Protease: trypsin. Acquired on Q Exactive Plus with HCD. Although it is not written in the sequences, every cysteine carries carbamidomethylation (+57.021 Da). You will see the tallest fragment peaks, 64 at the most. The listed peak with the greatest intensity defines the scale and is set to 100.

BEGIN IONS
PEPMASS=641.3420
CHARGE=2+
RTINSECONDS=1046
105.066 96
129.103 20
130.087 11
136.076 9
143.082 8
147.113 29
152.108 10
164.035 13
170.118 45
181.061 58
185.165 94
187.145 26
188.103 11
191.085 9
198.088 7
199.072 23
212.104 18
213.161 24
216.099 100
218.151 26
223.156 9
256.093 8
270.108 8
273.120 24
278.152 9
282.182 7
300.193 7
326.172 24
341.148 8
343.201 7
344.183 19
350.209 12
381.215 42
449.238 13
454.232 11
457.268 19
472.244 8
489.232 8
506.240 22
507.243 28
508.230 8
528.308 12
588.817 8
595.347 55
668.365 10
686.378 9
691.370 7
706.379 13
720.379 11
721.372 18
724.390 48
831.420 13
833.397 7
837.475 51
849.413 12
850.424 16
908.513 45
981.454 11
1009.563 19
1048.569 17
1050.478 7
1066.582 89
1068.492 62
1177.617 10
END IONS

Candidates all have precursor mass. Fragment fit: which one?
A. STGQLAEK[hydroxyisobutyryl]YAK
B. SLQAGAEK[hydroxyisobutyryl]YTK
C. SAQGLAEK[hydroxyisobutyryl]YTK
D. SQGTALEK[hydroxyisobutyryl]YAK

D
In terms of matched b and y ions, the counts are 6 for A, 1 for B, 1 for C and 11 for D.

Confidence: probable
Identified fragments:
129.103	y1-18
130.087	y1-17
136.076	Y immonium
147.113	y1
188.103	a2
198.088	b2-18
199.072	b2-17
216.099	b2
218.151	y2
256.093	b3-17
273.120	b3
326.172	internal EK[hydroxyisobutyryl]-18
343.201	internal GTAL
344.183	internal EK[hydroxyisobutyryl]
381.215	y3
449.238	internal K[hydroxyisobutyryl]YA
457.268	internal LEK[hydroxyisobutyryl]
507.243	internal EK[hydroxyisobutyryl]Y
528.308	internal ALEK[hydroxyisobutyryl]
588.817	y10-18^2
595.347	y4
706.379	y5-18
724.390	y5
837.475	y6
908.513	y7
1009.563	y8
1048.569	y9-18
1066.582	y9
1177.617	y10-17